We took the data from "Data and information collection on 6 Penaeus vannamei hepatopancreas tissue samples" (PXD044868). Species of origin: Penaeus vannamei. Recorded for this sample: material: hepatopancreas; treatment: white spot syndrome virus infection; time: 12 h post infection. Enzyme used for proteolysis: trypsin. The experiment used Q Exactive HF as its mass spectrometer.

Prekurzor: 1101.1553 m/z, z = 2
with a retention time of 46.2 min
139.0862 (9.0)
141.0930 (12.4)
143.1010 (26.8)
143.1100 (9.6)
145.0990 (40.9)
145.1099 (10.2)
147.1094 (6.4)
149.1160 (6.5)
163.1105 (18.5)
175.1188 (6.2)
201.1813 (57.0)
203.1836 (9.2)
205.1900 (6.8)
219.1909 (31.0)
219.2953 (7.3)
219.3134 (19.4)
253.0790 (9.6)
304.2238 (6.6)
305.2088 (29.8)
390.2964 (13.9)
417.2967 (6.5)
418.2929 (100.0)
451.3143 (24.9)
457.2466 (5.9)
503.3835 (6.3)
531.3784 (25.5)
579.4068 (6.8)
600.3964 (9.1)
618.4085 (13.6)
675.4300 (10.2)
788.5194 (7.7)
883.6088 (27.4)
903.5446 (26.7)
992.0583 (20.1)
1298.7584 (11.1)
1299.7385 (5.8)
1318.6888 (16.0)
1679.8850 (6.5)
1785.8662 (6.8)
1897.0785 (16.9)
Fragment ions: 451.3143 = y1 | 883.6088 = y2 | 1298.7584 = y5 | 418.2929 = b1 | 531.3784 = b2 | 618.4085 = b3 | 675.4300 = b4 | 788.5194 = b5 | 903.5446 = b6 | 1318.6888 = b9 | 600.3964 = b3-18 | 390.2964 = a1 | 503.3835 = a2 | 305.2088 = tag ion
First choice: [iTRAQ8plex]-LLSGLDWNDK[iTRAQ8plex]K[iTRAQ8plex]
Confidence: very strong, 99%
Chemical formula: C79[13C]21H165N24[15N]3O27
Theoretical neutral mass: 2200.2984 Da
Matched intensity: 47%
Bond coverage: 8 of 10
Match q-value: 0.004
Measured neutral mass: 2200.296 Da
Order not shown by the fragments: W7-D9